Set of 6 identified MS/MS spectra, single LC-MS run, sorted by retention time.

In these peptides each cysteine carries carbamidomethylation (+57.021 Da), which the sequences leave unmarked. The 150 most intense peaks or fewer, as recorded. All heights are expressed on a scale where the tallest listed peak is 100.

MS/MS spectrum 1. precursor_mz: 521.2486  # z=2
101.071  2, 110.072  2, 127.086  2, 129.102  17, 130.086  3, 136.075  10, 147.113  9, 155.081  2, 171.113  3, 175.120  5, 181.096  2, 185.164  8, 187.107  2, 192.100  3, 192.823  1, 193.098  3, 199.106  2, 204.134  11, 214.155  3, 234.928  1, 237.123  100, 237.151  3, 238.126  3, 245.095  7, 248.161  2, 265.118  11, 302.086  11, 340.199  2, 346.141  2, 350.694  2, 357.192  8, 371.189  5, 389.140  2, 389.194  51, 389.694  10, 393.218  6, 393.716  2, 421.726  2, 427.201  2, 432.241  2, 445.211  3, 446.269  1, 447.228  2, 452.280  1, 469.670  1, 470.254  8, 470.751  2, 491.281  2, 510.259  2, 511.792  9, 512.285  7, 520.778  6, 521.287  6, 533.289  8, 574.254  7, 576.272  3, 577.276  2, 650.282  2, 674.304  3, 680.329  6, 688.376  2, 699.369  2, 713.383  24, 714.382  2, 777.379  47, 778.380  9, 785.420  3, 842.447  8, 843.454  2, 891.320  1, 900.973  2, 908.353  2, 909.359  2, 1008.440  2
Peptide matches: {"TYPM[+15.9949]TVEGK": "99%"}
Peak annotations: 129.102 is y1-H2O, 130.086 is y1-NH3, 136.075 is Imm-Y, 147.113 is y1, 187.107 is y2-NH3, 204.134 is y2, 237.123 is a2, 238.126 is a2 isotope, 245.095 is internal PM[+15.9949], 265.118 is b2, 346.141 is internal PM[+15.9949]T, 357.192 is y7-CH4SO 2+, 389.194 is y7 2+, 389.694 is y7 2+ isotope, 432.241 is y4, 445.211 is internal PM[+15.9949]TV, 533.289 is y5, 574.254 is internal PM[+15.9949]TVE, 680.329 is y6, 713.383 is y7-CH4SO, 714.382 is y7-CH4SO isotope, 777.379 is y7, 778.380 is y7 isotope

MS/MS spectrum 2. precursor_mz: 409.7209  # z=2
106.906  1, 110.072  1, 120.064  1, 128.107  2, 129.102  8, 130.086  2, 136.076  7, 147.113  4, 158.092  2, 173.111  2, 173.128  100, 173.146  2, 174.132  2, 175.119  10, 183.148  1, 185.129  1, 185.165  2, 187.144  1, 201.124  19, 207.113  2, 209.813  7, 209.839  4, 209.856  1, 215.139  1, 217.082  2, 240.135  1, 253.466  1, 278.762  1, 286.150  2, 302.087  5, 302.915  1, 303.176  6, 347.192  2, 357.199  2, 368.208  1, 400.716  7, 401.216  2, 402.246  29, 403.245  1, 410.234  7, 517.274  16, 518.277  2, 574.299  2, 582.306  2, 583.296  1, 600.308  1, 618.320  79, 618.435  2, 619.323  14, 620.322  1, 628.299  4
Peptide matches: {"SLTDVQR": "99%"}
Peak annotations: 158.092 is y1-NH3, 173.128 is a2, 174.132 is a2 isotope, 175.119 is y1, 187.144 is internal LT-CO, 201.124 is b2, 215.139 is internal LT, 217.082 is internal TD, 286.150 is y2-NH3, 303.176 is y2, 357.199 is y6-H2O 2+, 400.716 is p-H2O 2+, 401.216 is p-H2O 2+ isotope, 402.246 is y3, 517.274 is y4, 518.277 is y4 isotope, 600.308 is y5-H2O, 618.320 is y5, 619.323 is y5 isotope, 620.322 is y5 2nd isotope

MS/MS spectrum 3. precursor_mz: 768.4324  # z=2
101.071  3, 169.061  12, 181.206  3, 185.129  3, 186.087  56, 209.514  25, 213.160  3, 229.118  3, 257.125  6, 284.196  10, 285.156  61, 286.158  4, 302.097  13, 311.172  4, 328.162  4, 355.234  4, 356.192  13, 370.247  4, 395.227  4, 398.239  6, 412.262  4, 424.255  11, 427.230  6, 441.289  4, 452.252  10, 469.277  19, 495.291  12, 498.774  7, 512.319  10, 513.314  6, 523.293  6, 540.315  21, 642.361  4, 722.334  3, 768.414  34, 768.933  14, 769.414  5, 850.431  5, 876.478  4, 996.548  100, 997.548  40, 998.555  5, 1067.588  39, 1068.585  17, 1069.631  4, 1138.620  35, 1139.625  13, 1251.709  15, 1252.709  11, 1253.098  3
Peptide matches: {"GQVLAAPGSIETHKK": "99%"}
Peak annotations: 101.071 is Imm-Q, 169.061 is b2-NH3, 185.129 is internal LA, 186.087 is b2, 213.160 is internal VL, 284.196 is internal VLA, 285.156 is b3, 286.158 is b3 isotope, 355.234 is internal VLAA, 370.247 is a4, 398.239 is b4, 412.262 is y3, 452.252 is b5-NH3, 469.277 is b5, 498.774 is y9 2+, 512.319 is a6, 513.314 is y4, 523.293 is b6-NH3, 540.315 is b6, 642.361 is y5, 996.548 is y9, 997.548 is y9 isotope, 998.555 is y9 2nd isotope, 1067.588 is y10, 1068.585 is y10 isotope, 1138.620 is y11, 1139.625 is y11 isotope, 1251.709 is y12, 1252.709 is y12 isotope

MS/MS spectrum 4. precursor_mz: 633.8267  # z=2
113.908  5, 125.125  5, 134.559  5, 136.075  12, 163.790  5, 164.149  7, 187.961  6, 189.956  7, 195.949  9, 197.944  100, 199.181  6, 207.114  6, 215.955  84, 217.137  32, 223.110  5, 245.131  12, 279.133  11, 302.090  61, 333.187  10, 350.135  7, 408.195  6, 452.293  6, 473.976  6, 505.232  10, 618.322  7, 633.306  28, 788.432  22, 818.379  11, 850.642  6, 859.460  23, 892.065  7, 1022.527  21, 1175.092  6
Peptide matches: {"MLYAGIIGDTGR": "99%"}
Peak annotations: 136.075 is Imm-Y, 217.137 is a2, 245.131 is b2, 333.187 is y3, 408.195 is b3, 505.232 is y5, 618.322 is y6, 788.432 is y8, 859.460 is y9, 1022.527 is y10

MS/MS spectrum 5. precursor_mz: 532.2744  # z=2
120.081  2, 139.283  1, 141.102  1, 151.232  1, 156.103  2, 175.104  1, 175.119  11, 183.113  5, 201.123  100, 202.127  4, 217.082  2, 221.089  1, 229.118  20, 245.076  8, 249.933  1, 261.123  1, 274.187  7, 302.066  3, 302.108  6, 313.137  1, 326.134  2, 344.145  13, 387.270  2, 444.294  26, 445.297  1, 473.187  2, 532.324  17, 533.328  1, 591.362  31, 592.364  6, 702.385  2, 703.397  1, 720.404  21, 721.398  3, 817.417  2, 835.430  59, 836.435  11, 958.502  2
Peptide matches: {"DLDEFGIVR": "99%"}
Peak annotations: 120.081 is Imm-F, 175.119 is y1, 201.123 is a2, 202.127 is a2 isotope, 217.082 is internal DE-CO, 229.118 is b2, 245.076 is internal DE, 274.187 is y2, 326.134 is b3-H2O, 344.145 is b3, 387.270 is y3, 444.294 is y4, 445.297 is y4 isotope, 473.187 is b4, 591.362 is y5, 592.364 is y5 isotope, 720.404 is y6, 817.417 is y7-H2O, 835.430 is y7, 836.435 is y7 isotope

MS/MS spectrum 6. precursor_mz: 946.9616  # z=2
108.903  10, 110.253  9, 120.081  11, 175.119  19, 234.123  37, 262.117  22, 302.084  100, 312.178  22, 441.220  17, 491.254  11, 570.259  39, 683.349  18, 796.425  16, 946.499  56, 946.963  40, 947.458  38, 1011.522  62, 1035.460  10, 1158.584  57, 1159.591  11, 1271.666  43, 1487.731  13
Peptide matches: {"NFGSSELFSQLLEEHR": "99%"}
Peak annotations: 120.081 is Imm-F, 175.119 is y1, 234.123 is a2, 262.117 is b2, 312.178 is y2, 441.220 is y3, 570.259 is y4, 683.349 is y5, 796.425 is y6, 1011.522 is y8, 1158.584 is y9, 1159.591 is y9 isotope, 1271.666 is y10, 1487.731 is y12

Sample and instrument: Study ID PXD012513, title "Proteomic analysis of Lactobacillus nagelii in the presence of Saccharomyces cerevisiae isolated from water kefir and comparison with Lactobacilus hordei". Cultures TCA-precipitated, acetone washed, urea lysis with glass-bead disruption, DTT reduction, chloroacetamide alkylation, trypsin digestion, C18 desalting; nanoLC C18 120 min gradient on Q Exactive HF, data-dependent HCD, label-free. Proteolysis: trypsin. Spectra were acquired by HCD fragmentation; the instrument was Q Exactive HF.